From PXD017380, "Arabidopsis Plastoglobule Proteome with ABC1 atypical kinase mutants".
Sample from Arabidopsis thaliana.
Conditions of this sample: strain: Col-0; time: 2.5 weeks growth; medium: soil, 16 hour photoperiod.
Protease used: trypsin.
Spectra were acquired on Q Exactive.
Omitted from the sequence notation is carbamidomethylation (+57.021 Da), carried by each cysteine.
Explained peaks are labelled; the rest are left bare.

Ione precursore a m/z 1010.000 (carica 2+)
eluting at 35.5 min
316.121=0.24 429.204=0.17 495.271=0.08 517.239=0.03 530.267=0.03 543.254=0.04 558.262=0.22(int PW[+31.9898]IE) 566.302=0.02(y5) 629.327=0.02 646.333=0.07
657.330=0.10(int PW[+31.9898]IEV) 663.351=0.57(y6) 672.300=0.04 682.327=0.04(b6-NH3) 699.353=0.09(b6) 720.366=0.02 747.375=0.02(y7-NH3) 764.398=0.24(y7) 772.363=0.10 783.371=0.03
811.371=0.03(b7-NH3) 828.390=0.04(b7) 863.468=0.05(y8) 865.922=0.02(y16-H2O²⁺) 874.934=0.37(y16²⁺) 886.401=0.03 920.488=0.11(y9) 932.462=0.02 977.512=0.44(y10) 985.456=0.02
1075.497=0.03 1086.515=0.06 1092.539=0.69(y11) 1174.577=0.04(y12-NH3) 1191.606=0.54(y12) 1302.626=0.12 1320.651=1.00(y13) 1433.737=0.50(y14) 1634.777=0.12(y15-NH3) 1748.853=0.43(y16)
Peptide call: GVNPW[+31.9898]IEVDGGVTPANAYK
Est. probability: 90%
Mods: dioxidation on W5 | Chemical formula: C90H135N23O30 | Observed mass: 2017.985 Da | Stretches of unproven order: G1-N3, P4-W5, A15-K19